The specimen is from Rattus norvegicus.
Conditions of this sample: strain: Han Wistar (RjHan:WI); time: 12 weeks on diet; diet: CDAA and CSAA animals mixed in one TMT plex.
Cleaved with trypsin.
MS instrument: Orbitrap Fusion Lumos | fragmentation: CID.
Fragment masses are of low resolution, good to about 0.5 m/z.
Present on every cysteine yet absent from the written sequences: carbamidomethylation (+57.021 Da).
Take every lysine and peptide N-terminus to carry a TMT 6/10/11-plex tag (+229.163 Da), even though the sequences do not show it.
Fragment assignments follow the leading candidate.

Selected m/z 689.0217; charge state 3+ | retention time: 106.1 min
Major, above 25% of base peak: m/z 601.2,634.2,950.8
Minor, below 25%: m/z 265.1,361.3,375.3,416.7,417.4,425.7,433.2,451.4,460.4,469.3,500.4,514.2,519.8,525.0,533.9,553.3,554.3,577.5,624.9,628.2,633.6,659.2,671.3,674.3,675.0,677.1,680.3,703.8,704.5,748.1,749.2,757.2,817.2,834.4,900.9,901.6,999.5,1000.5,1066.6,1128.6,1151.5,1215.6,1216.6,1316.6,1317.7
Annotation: y2 265.1, y4 433.2, y9 999.5, y10 1128.6, y11 1215.6, y12 1316.6, y14 2+ 757.2, b3 553.3, b5 2+ 375.3, b6 2+ 425.7, b8 1066.6, b8 2+ 533.9, b11 2+ 703.8, b13 2+ 817.2, b15 2+ 900.9, b15 3+ 601.2, b16 2+ 950.8, b16 3+ 634.2, b8-H2O 2+ 525.0, b3 13C 554.3, y9 13C 1000.5, y11 13C 1216.6, y12 13C 1317.7
Best hit: EGHPVTSEPSRPEPAVF, probability 99%
Modifications: only the fixed ones; Cleavages seen: 9 of 16; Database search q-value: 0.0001; From protein: Thiosulfate sulfurtransferase (Tst, P24329); Neutral mass: 2064.043 Da; Specificity: one end was not made by the enzyme; Stretches of unproven order: E1-H3, P4-V5, P9-R11, P12-E13, P14-A15